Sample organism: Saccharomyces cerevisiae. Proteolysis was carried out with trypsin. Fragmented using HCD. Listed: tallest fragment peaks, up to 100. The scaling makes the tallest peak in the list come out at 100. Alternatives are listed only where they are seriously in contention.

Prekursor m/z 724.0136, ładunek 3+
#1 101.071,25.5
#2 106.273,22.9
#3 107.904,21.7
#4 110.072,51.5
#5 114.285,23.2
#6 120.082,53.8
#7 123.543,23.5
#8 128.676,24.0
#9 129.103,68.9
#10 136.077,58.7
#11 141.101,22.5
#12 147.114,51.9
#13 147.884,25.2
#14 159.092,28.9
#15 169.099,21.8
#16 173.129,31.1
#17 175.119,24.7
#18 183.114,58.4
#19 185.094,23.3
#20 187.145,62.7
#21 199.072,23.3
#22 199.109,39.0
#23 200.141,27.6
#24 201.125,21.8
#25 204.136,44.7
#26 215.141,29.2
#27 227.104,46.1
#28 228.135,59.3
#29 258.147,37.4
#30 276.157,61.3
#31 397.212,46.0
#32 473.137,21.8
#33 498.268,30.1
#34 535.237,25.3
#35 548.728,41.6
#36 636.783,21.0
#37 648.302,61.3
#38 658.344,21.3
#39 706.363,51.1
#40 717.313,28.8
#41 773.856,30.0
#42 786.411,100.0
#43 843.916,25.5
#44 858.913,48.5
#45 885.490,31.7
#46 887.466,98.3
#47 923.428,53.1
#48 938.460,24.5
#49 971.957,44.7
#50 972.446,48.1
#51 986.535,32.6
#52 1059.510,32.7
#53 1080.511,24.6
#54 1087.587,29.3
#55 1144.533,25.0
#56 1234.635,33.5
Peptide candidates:
#1 LNPEGLTQEEVDKYYDEK	fairly high
Modifications: none
Elemental formula: C95H144N22O36
Calculated mass: 2169.0114 Da
Precursor mass error: +3.5 ppm
Bond coverage: 8 of 17
Protein: Phosphatidylinositol transfer protein SFH5 (SFH5, P47008)
Precursor neutral mass: 2169.019 Da
Residues whose order the peaks leave open: L1-N2, G5-L6, T7-E10, V11-K13, Y14-D16
Fragment ions: 129.103 [y1-H2O], 276.157 [y2], 648.302 [y16+++], 228.135 [b2], 136.077 [immonium Y], 923.428 [y15++], 147.114 [y1], 858.913 [y14++], 397.212 [internal-PEGL], 971.957 [y16++], 258.147 [y2-H2O], 1059.510 [y8], 773.856 [y12++], 717.313 [y5], 200.141 [a2], 101.071 [immonium Q]